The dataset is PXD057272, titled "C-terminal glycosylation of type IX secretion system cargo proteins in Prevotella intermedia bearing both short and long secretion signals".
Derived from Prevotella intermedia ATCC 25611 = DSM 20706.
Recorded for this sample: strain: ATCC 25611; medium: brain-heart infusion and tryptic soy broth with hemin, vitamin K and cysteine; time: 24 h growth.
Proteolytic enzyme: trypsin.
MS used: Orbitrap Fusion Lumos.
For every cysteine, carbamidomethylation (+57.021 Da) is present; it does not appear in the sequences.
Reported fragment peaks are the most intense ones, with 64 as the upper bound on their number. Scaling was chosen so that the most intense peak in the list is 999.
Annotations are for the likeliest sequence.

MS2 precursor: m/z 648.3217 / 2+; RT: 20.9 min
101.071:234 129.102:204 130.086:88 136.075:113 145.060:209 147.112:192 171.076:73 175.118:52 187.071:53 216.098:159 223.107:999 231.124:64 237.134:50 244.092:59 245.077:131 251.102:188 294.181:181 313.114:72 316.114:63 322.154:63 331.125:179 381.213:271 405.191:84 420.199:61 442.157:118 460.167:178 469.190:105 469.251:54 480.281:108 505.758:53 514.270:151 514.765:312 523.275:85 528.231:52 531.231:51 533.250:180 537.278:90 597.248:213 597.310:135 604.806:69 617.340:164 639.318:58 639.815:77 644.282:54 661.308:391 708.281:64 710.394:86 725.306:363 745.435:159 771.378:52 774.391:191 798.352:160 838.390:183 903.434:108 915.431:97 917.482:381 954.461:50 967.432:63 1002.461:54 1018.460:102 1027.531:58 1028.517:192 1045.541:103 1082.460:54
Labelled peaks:
- 147.112: y1 +K
- 294.181: y2 +F
- 381.213: y3 +S
- 480.281: y4 +V
- 617.340: y5 +H
- 745.435: y6 +K
- 917.482: y8 +GD
- 1045.541: y9 +Q
- 523.275: y9++
- 604.806: y10++ +Y
- 251.102: b2 +SY
- 915.431: b8
- 1002.461: b9 +S
- 129.102: y1-H2O
- 130.086: y1-NH3
- 1027.531: y9-H2O
- 1028.517: y9-NH3
- 514.270: y9-H2O++
- 514.765: y9-NH3++
- 798.352: b7-H2O
- 223.107: a2
- 639.318: prec-H2O++
- 639.815: prec-NH3++
- 237.134: HV internal
- 101.071: Q immonium
- 136.075: Y immonium
Leading candidate: SYQGDKHVSFK, probability 0.99
Molecular formula: C58H86N16O18 | Calculated mass: 1294.6306 Da | Mass error: -1.4 ppm | Backbone bonds with an ion: 9 of 10 | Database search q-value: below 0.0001
Probably co-isolated: SGADEIQQM[+15.9949]M[+15.9949]R, 2+, precursor 649.28. Ions: b2 145.060, y1 175.118, b3 216.098, y2 322.154, b4 331.125, b5 460.167, y3 469.190, y4 597.248, y5 725.306, y6 838.390, y7 967.432, y8 1082.460